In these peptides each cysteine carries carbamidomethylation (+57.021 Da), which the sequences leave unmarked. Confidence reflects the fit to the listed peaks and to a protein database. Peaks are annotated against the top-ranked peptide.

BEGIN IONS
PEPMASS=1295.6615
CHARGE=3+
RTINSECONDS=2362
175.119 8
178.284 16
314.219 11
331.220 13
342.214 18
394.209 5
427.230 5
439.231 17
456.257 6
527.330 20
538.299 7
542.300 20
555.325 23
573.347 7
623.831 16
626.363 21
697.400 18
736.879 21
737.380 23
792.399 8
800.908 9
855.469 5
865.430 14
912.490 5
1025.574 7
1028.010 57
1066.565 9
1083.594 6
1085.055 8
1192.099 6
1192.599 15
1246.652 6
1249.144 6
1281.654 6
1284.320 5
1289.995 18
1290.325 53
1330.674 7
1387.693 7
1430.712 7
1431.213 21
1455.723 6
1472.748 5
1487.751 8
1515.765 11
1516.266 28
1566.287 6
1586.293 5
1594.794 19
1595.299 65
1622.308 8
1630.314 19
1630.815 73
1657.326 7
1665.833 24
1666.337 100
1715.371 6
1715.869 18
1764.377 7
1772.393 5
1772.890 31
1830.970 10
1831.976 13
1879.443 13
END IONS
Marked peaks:
ion	m/z
y1 +R	175.119
y2 +R	331.220
y4 +LE	573.347
y9	1083.594
y9²⁺	542.300
y10 +Y	1246.652
y10²⁺	623.831
y12 +PE	1472.748
y12²⁺	736.879
y13²⁺ +Q	800.908
y14²⁺ +E	865.430
y17²⁺ +PVE	1028.010
y20²⁺ +NTI	1192.099
y24²⁺	1430.712
y26²⁺ +GI	1515.765
y27²⁺ +T	1566.287
y28²⁺ +G	1594.794
y29²⁺ +A	1630.314
y30²⁺ +A	1665.833
y31²⁺ +V	1715.371
y32²⁺ +N	1772.393
b4	342.214
b5 +N	456.257
b6 +V	555.325
b7 +A	626.363
b8 +A	697.400
b10 +GT	855.469
b11 +G	912.490
b12 +I	1025.574
b19	1830.970
y9-NH3	1066.565
y12-NH3	1455.723
y13-NH3²⁺	792.399
y28-NH3²⁺	1586.293
y30-NH3²⁺	1657.326
b5-NH3	439.231
b6-NH3	538.299
a4	314.219
a6	527.330
p-NH3³⁺	1289.995
y12²⁺ isotope	737.380
y20²⁺ isotope	1192.599
p-NH3³⁺ isotope	1290.325
y24²⁺ isotope	1431.213
y26²⁺ isotope	1516.266
y28²⁺ isotope	1595.299
y31²⁺ isotope	1715.869
b19 isotope	1831.976
Top candidate: KGGVNVAAGTGISNYINTIPVEEQPEYPGNLELERR (high, 99%)
Mods: none
Formula: C169H270N48O57
Monoisotopic mass: 3883.9704 Da
Bonds covered: 19 of 35
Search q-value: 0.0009
From protein: Pyruvate dehydrogenase E1 component (aceE, P0AFG9)
Organism: Escherichia coli

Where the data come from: Sample organism: Escherichia coli. enzyme=trypsin. The instrument was Orbitrap Fusion Lumos.